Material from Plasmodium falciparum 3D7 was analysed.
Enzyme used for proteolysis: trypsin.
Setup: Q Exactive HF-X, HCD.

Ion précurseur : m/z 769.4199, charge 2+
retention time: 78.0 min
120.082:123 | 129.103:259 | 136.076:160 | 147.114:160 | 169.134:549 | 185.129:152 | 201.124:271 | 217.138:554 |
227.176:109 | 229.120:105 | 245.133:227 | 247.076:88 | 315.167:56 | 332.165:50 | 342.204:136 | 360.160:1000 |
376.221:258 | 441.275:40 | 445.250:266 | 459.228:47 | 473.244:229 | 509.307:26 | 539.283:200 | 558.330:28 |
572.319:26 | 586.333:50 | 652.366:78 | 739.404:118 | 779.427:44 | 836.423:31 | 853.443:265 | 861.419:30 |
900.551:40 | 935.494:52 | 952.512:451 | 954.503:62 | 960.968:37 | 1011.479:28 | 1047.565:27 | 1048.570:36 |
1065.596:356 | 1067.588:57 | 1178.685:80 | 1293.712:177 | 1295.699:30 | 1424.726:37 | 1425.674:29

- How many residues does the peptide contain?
  Peptide length = 13 residues.

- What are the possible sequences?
  LMDIIVNSLYTQK, confident

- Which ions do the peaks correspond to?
    147.114 y1
  376.221 y3
  539.283 y4
  652.366 y5
  739.404 y6
  853.443 y7
  952.512 y8
  1065.596 y9
  1178.685 y10
  1293.712 y11
  245.133 b2
  360.160 b3
  473.244 b4
  586.333 b5
  129.103 y1-H2O
  836.423 y7-NH3
  935.494 y8-NH3
  1048.570 y9-NH3
  217.138 a2
  332.165 a3
  445.250 a4
  558.330 a5
  201.124 internal-SL
  227.176 internal-II
  229.120 internal-DI
  247.076 internal-MD
  315.167 internal-NSL
  342.204 internal-DII
  441.275 internal-DIIV
  136.076 imm Y

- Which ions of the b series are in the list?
  b2, b3, b4 and b5.

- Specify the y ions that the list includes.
  y1, y3, y4, y5, y6, y7, y8, y9, y10 and y11.